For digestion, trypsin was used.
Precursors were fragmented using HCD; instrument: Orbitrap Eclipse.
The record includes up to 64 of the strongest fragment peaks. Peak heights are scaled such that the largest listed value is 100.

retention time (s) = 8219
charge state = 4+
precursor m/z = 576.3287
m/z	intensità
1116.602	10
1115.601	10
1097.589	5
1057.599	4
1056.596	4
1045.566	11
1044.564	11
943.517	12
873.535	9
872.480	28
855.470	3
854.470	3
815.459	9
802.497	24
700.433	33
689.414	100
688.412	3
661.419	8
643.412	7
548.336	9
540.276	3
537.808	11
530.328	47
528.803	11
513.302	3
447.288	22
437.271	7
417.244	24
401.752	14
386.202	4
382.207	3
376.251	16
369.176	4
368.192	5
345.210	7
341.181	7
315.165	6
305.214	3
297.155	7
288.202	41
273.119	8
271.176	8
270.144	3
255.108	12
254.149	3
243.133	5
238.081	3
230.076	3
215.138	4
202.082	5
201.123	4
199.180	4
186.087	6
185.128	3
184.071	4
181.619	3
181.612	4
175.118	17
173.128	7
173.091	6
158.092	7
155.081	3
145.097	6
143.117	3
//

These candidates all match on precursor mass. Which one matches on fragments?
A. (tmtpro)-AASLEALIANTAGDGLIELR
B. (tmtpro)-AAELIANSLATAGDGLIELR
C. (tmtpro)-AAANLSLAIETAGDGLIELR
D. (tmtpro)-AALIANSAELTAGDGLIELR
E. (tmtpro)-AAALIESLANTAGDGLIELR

B; (tmtpro)-AAELIANSLATAGDGLIELR. Ion types: b and y; matched: 12 for A, 16 for B, 12 for C, 12 for D and 13 for E.

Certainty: 99%
Ions assigned: 175.118 y1, 288.202 y2, 417.244 y3, 530.328 y4, 643.412 y5, 700.433 y6, 815.459 y7, 872.480 y8, 943.517 y9, 1044.564 y10, 1115.601 y11, 376.251 b1, 447.288 b2, 689.414 b4, 802.497 b5, 873.535 b6, 158.092 y1-NH3, 271.176 y2-NH3, 513.302 y4-NH3, 854.470 y8-H2O, 1097.589 y11-H2O, 1056.596 b8-H2O, 548.336 a3, 661.419 a4, 145.097 internal AT-CO, 155.081 internal AT-H2O, 173.091 internal AT, 173.128 internal SL-CO, 184.071 internal NS-H2O, 185.128 internal IA, 186.087 internal AN, 201.123 internal SL, 202.082 internal NS, 215.138 internal EL-CO, 230.076 internal GDG, 243.133 internal EL, 255.108 internal ANS-H2O, 273.119 internal ANS, 297.155 internal NSL-H2O, 315.165 internal NSL, 386.202 internal IANS, 305.214 tag ion, 855.470 y8-H2O isotope, 1045.566 y10 isotope, 1057.599 b8-H2O isotope, 1116.602 y11 isotope